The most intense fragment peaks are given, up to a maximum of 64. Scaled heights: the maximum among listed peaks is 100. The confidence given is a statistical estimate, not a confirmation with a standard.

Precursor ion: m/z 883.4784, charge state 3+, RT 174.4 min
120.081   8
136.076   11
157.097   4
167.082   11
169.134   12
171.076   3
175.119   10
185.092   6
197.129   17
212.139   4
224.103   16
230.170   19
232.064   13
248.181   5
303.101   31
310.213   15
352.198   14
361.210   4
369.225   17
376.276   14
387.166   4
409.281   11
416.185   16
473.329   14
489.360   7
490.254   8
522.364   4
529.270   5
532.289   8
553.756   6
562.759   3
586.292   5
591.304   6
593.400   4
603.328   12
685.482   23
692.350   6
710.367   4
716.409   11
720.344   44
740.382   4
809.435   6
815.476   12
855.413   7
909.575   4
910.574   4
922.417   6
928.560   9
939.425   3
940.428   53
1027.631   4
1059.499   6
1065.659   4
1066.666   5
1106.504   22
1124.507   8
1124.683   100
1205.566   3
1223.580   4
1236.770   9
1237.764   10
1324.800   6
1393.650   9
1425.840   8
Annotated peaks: 175.119 y1 | 369.225 y3 | 532.289 y4 | 603.328 y5 | 716.409 y6 | 815.476 y7 | 928.560 y8 | 1027.631 y9 | 1124.683 y10 | 1237.764 y11 | 1324.800 y12 | 1425.840 y13 | 361.210 b1 | 490.254 b2 | 591.304 b3 | 720.344 b4 | 940.428 b6 | 1124.507 b8 | 1223.580 b9 | 352.198 y3-17 | 922.417 b6-18 | 1106.504 b8-18 | 1205.566 b9-18 | 1393.650 b11-18 | 692.350 a4 | 157.097 internal PS-28 | 167.082 internal PS-18 | 169.134 internal PV-28 | 185.092 internal PS | 197.129 internal PV | 310.213 internal IPV | 409.281 internal PVIV | 522.364 internal PVIVI | 593.400 internal PVIVIA | 136.076 imm. Y | 230.170 whole tag
Candidates:
- (tmt)-METEYGPSVTSIPVIVIAYPPR	confident, 99%
Elemental formula: C119[13C]4H195N26[15N]O35S | Mass error: -0.0 ppm | Matched intensity: 69% | Bonds covered: 18 of 21 | Protein: Matrix-remodeling-associated protein 5 (MXRA5, Q9NR99) | Protein's organism: Homo sapiens

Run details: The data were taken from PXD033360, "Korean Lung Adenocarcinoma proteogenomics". The biological source of the sample is Homo sapiens. Conditions of this sample: material: lung tissue; clinical group: never-smoker lung adenocarcinoma without EGFR or ALK alteration; extract: tryptic peptides, high-pH reversed-phase fraction, global proteome; fraction: 7. The proteins underwent trypsin digestion. For these measurements the instrument was Q Exactive and fragmentation was done by HCD.